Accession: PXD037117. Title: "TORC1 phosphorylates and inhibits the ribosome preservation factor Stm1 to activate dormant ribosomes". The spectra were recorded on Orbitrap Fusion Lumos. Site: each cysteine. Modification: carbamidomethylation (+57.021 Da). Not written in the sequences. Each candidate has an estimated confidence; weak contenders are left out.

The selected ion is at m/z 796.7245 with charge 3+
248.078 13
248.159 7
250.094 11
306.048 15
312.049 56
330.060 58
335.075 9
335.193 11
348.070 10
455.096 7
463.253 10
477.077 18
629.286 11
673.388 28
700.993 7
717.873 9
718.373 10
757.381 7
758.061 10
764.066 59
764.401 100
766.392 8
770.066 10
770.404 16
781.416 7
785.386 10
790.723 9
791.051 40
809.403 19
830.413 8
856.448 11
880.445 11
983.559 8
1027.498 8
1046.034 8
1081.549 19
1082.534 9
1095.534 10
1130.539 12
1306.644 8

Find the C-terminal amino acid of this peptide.
K (lysine).

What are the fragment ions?
248.16 = y2 | 335.19 = y3 | 463.25 = y4 | 629.29 = b6 | 673.39 = y6 | 717.87 = b12^2 | 718.37 = b12^2+i | 757.38 = b7 | 764.07 = prec-98^3 | 764.40 = prec-98^3+i | 766.39 = b13-17^2 | 790.72 = prec-18^3 | 791.05 = prec-17^3 | 809.40 = b14-98^2 | 856.45 = y8-98 | 880.45 = y14^2 | 983.56 = b9 | 1027.50 = b17^2 | 1046.03 = y18-98^2 | 1081.55 = y19-98^2 | 1082.53 = y9 | 1130.54 = y19^2 | 1306.64 = b11

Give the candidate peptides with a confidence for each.
  KANAEDKLLCYKNS[Phospho]PIQSTK, confident, 99%

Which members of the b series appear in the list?
b6, b7, b9, b11, b12 and b17.

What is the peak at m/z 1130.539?
The peak at m/z 1130.539 is y19^2: the last 19 residues (ANAEDKLLCYKNSPIQSTK), charge 2+.

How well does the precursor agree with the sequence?
From the calculated m/z, 796.7258, an error of -1.6 ppm follows.